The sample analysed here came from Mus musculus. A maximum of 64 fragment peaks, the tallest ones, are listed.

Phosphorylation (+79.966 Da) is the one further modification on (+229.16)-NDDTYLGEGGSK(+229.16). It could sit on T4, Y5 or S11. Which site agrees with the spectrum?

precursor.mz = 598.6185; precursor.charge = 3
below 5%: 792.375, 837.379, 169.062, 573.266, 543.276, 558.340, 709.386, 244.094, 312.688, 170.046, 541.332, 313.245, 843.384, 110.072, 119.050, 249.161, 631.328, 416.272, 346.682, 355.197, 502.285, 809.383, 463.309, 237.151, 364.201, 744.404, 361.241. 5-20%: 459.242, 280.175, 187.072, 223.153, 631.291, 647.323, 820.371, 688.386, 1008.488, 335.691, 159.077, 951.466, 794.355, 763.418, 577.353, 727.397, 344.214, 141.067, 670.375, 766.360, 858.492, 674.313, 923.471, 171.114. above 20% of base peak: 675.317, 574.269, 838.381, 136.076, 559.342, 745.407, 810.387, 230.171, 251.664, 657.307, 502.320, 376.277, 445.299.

Placement on S11 fits b5 at 838.381, b6 at 951.466 and b7 at 1008.488; placement on Y5 does not. Ion evidence (b4 at 675.317, b5 at 838.381 and b7 at 1008.488) fits S11, not T4. The modification is located at S11, i.e. (+229.16)-NDDTYLGEGGS(+79.97)K(+229.16).

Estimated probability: 0.99
Peak annotations:
  136.076 immonium Y
  159.077 int GE-CO
  169.062 int GE-H2O
  171.114 int LG
  187.072 int GE
  223.153 y2-H3PO4 2+
  230.171 whole tag
  244.094 int GEG
  251.664 y3-H3PO4 2+
  280.175 y4-H3PO4 2+
  344.214 b1
  376.277 y1
  445.299 y2-H3PO4
  459.242 b2
  502.320 y3-H3PO4
  543.276 y2
  559.342 y4-H3PO4
  574.269 b3
  647.323 a4
  675.317 b4
  688.386 y5-H3PO4
  745.407 y6-H3PO4
  810.387 a5
  820.371 b5-H2O
  838.381 b5
  843.384 y6
  858.492 y7-H3PO4
  923.471 a6
  951.466 b6
  1008.488 b7